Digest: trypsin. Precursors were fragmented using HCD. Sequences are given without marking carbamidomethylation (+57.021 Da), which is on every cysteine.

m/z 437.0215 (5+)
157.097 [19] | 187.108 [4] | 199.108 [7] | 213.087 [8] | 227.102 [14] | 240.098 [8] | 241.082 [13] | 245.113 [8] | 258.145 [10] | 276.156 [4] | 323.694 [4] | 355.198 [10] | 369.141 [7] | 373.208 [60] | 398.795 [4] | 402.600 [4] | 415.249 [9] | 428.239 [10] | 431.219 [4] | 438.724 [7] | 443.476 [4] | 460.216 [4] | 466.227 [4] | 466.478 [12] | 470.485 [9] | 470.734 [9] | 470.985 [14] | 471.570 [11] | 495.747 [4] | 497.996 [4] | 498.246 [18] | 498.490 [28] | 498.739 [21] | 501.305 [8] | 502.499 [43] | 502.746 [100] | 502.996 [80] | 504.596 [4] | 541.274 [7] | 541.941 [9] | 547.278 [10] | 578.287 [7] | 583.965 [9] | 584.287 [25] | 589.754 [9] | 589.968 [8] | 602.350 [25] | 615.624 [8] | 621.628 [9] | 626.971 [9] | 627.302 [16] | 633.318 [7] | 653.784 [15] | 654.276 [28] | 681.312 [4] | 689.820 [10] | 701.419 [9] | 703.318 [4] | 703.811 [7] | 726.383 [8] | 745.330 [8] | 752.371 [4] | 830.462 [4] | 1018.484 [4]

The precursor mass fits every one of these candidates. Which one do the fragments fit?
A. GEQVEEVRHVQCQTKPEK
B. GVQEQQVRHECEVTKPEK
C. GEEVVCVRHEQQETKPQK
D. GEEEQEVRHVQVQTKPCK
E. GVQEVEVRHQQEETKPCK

(B)
Matched fragment ions of the b and y series: 8 for A, 13 for B, 0 for C, 0 for D and 2 for E.

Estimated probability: 99%
Annotation: 157.097 is b2, 187.108 is y3²⁺, 258.145 is y2-H2O, 276.156 is y2, 355.198 is y3-H2O, 373.208 is y3, 471.570 is y11³⁺, 495.747 is y8²⁺, 501.305 is y4, 504.596 is y12³⁺, 547.278 is y13³⁺, 589.968 is y14³⁺, 602.350 is y5, 701.419 is y6, 830.462 is y7